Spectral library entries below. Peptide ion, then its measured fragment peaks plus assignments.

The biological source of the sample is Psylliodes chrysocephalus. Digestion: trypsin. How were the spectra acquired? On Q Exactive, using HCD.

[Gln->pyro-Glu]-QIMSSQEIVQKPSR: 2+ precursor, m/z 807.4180
1) mz:129.102 ab:0.154
2) mz:147.112 ab:0.061
3) mz:169.097 ab:0.052
4) mz:175.119 ab:0.203 y1
5) mz:191.085 ab:0.060 MS-CO internal
6) mz:200.140 ab:0.103 VQ-CO internal
7) mz:201.867 ab:0.047
8) mz:215.139 ab:0.069 EI-CO internal
9) mz:219.080 ab:0.046 MS internal
10) mz:228.135 ab:0.132 VQ internal
11) mz:243.134 ab:0.058 EI internal
12) mz:244.165 ab:0.169
13) mz:258.108 ab:0.103 QE internal
14) mz:267.109 ab:0.068
15) mz:319.161 ab:0.055
16) mz:331.196 ab:0.081
17) mz:345.140 ab:0.072 SQE internal
18) mz:356.163 ab:0.269 b3
19) mz:359.203 ab:1.000 y3
20) mz:387.199 ab:0.050
21) mz:405.222 ab:0.071
22) mz:415.201 ab:0.068 a4
23) mz:425.185 ab:0.122 b4-H2O
24) mz:432.172 ab:0.076 SSQE internal
25) mz:443.195 ab:0.203 b4
26) mz:467.233 ab:0.063
27) mz:476.259 ab:0.054
28) mz:487.299 ab:0.438 y4
29) mz:494.207 ab:0.057
30) mz:512.216 ab:0.118 b5-H2O
31) mz:530.225 ab:0.103 b5
32) mz:533.803 ab:0.051 y9-H2O^2+
33) mz:534.296 ab:0.055 y9-NH3^2+
34) mz:542.810 ab:0.062 y9^2+
35) mz:586.323 ab:0.178 y10^2+
36) mz:615.358 ab:0.429 y5
37) mz:629.839 ab:0.319 y11^2+
38) mz:640.277 ab:0.068 b6-H2O
39) mz:658.290 ab:0.097 b6
40) mz:664.342 ab:0.060
41) mz:673.344 ab:0.060
42) mz:695.362 ab:0.193 y12^2+
43) mz:714.425 ab:0.505 y6
44) mz:718.698 ab:0.065
45) mz:719.036 ab:0.058
46) mz:745.874 ab:0.049
47) mz:787.329 ab:0.473 b7
48) mz:789.422 ab:0.110
49) mz:789.900 ab:0.055
50) mz:790.406 ab:0.064
51) mz:798.413 ab:0.215 parent-H2O^2+
52) mz:827.510 ab:0.326 y7
53) mz:900.414 ab:0.121 b8
54) mz:913.498 ab:0.182
55) mz:916.958 ab:0.047
56) mz:956.553 ab:0.360 y8
57) mz:973.498 ab:0.059
58) mz:1009.017 ab:0.083
59) mz:1058.521 ab:0.081
60) mz:1076.559 ab:0.070
61) mz:1084.605 ab:0.171 y9
62) mz:1163.583 ab:0.074
63) mz:1171.629 ab:0.226
64) mz:1258.676 ab:0.126 y11
Est. probability: 99%

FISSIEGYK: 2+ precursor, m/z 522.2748
1) mz:84.081 ab:0.053 imm. K-NH3
2) mz:86.097 ab:0.656 imm. L/I
3) mz:87.039 ab:0.022
4) mz:104.053 ab:0.087
5) mz:110.072 ab:0.041
6) mz:120.081 ab:0.680 imm. F
7) mz:127.087 ab:0.027
8) mz:129.102 ab:0.101 y1-H2O
9) mz:130.087 ab:0.054 y1-NH3
10) mz:136.076 ab:0.068 imm. Y
11) mz:147.113 ab:0.121 y1
12) mz:157.133 ab:0.031
13) mz:171.149 ab:0.040
14) mz:175.090 ab:0.050
15) mz:175.119 ab:0.076
16) mz:177.102 ab:0.029
17) mz:183.113 ab:0.031 IS-H2O internal
18) mz:185.129 ab:0.066
19) mz:187.144 ab:0.024
20) mz:189.123 ab:0.047
21) mz:199.147 ab:0.035
22) mz:199.180 ab:0.135
23) mz:200.140 ab:0.028
24) mz:201.124 ab:0.038 IS internal
25) mz:203.085 ab:0.215
26) mz:205.098 ab:0.024
27) mz:214.119 ab:0.118
28) mz:217.136 ab:0.084
29) mz:224.105 ab:0.026
30) mz:227.175 ab:0.049
31) mz:228.134 ab:0.049
32) mz:233.165 ab:1.000 a2
33) mz:245.132 ab:0.099
34) mz:261.160 ab:0.161 b2
35) mz:262.139 ab:0.026
36) mz:267.149 ab:0.050
37) mz:270.145 ab:0.024
38) mz:289.104 ab:0.072
39) mz:295.144 ab:0.024
40) mz:310.175 ab:0.039 y2
41) mz:320.164 ab:0.048
42) mz:334.125 ab:0.198
43) mz:338.173 ab:0.026
44) mz:367.198 ab:0.126 y3
45) mz:384.224 ab:0.029
46) mz:387.199 ab:0.031
47) mz:408.234 ab:0.035
48) mz:435.727 ab:0.123
49) mz:478.224 ab:0.023
50) mz:496.241 ab:0.072 y4
51) mz:519.279 ab:0.022
52) mz:604.286 ab:0.040
53) mz:609.320 ab:0.035 y5
54) mz:619.299 ab:0.032
55) mz:647.332 ab:0.034
56) mz:696.356 ab:0.061 y6
57) mz:718.375 ab:0.070
58) mz:773.394 ab:0.099
59) mz:783.388 ab:0.668 y7
60) mz:815.460 ab:0.030
61) mz:818.417 ab:0.096
62) mz:831.457 ab:0.036
63) mz:845.470 ab:0.024
64) mz:896.468 ab:0.058 y8
Est. probability: 99%

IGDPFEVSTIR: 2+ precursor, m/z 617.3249
1) mz:86.097 ab:0.915 imm. L/I
2) mz:102.055 ab:0.106 imm. E
3) mz:120.081 ab:0.173 imm. F
4) mz:128.107 ab:0.050
5) mz:129.102 ab:0.068
6) mz:147.113 ab:0.121
7) mz:159.076 ab:0.046
8) mz:169.060 ab:0.041
9) mz:171.113 ab:0.148 b2
10) mz:173.128 ab:0.287
11) mz:175.119 ab:0.118 y1
12) mz:183.113 ab:0.175
13) mz:185.092 ab:0.090 DP-CO internal
14) mz:186.087 ab:0.103
15) mz:187.144 ab:0.080 TI-CO internal
16) mz:197.128 ab:0.048 TI-H2O internal
17) mz:201.089 ab:0.072
18) mz:201.123 ab:0.314
19) mz:213.087 ab:0.070 DP internal
20) mz:215.139 ab:0.111 TI internal
21) mz:217.134 ab:0.282 PF-CO internal
22) mz:229.118 ab:0.155
23) mz:244.165 ab:0.052
24) mz:245.129 ab:0.195 PF internal
25) mz:246.181 ab:0.151
26) mz:277.117 ab:0.046 FE internal
27) mz:282.180 ab:0.079
28) mz:286.139 ab:0.354 b3
29) mz:288.202 ab:0.053 y2
30) mz:297.118 ab:0.048
31) mz:312.154 ab:0.045
32) mz:330.165 ab:0.048
33) mz:360.153 ab:0.047 DPF internal
34) mz:361.243 ab:0.063
35) mz:374.170 ab:0.172 PFE internal
36) mz:389.251 ab:0.072 y3
37) mz:391.143 ab:0.055
38) mz:425.241 ab:0.116
39) mz:426.236 ab:0.057 y7^2+
40) mz:443.249 ab:0.095
41) mz:465.753 ab:0.056 y8-H2O^2+
42) mz:474.761 ab:1.000 y8^2+
43) mz:476.283 ab:0.348 y4
44) mz:489.198 ab:0.042 DPFE internal
45) mz:490.210 ab:0.051
46) mz:532.273 ab:0.094 y9^2+
47) mz:538.317 ab:0.040
48) mz:549.287 ab:0.117
49) mz:575.351 ab:0.450 y5
50) mz:632.393 ab:0.050
51) mz:636.320 ab:0.370
52) mz:659.299 ab:0.053 b6
53) mz:704.394 ab:0.537 y6
54) mz:735.390 ab:0.170
55) mz:747.418 ab:0.051
56) mz:851.462 ab:0.428 y7
57) mz:920.464 ab:0.106
58) mz:933.489 ab:0.254
59) mz:935.489 ab:0.046
60) mz:948.515 ab:0.662 y8
61) mz:1032.561 ab:0.117
62) mz:1033.543 ab:0.050
63) mz:1063.538 ab:0.083 y9
64) mz:1120.564 ab:0.272 y10
Est. probability: 99%